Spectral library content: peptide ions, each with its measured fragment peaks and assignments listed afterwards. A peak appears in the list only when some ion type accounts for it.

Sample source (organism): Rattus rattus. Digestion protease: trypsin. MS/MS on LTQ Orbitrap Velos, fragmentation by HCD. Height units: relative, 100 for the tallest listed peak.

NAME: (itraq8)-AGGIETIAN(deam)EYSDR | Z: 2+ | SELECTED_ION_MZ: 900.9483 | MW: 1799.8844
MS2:
112.09,8 [imm(R-NH3)]
136.08,21 [imm(Y)]
158.09,23 [y1-NH3+]
175.12,100 [y1+]
203.07,8 [internal SD]
217.08,5 [internal N(deam)E-CO]
245.08,9 [internal N(deam)E]
251.10,5 [internal YS]
273.12,16 [y2-NH3+]
290.14,7 [y2+]
305.21,8 [tag ion]
316.11,4 [internal AN(deam)E]
348.25,7 [a1+]
360.15,18 [y3-NH3+]
376.25,46 [b1+]
377.18,8 [y3+]
433.27,17 [b2+]
462.29,4 [a3+]
490.29,40 [b3+]
523.21,10 [y4-NH3+]
540.24,35 [y4+]
575.38,13 [a4+]
603.37,14 [b4+]
651.27,24 [y5-H2O+]
669.28,92 [y5+]
732.42,17 [b5+]
767.28,10 [y6-NH3+]
784.31,26 [y6+]
815.45,10 [b6-H2O+]
833.46,8 [b6+]
855.35,8 [y7+]
How sure: 99%